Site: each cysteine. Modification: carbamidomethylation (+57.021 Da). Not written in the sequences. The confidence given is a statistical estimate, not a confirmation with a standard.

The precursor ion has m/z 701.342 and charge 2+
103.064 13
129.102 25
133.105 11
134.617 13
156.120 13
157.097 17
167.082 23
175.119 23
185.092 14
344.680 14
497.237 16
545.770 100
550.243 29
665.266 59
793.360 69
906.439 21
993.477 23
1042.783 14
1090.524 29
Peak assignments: 157.097 (int(PS-CO)) | 167.082 (int(PS-H2O)) | 175.119 (y1) | 185.092 (int(PS)) | 497.237 (y8^2) | 545.770 (y9^2) | 550.243 (y4) | 665.266 (y5) | 793.360 (y6) | 906.439 (y7) | 993.477 (y8) | 1090.524 (y9)
ID: [Gln->pyro-Glu]-QSLPSLKDSCQR
Probability correct: 0.99
Next best: nothing close
Mods: cyclisation to pyroglutamate on the N-terminus
Formula: C57H96N18O21S
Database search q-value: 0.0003
Protein: Utrophin (UTRN, P46939)
Neutral mass: 1400.669 Da
Order not shown by the fragments: Q1-L3, S9-Q11

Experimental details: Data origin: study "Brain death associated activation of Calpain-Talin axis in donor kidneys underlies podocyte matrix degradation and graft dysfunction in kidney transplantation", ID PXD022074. The origin of the sample is Homo sapiens. Experimental condition: run type: fraction series; material: kidney cortex biopsy, pooled; fraction: gel slice 03. Proteolysis: trypsin. The mass spectrometer used for acquisition was Q Exactive HF.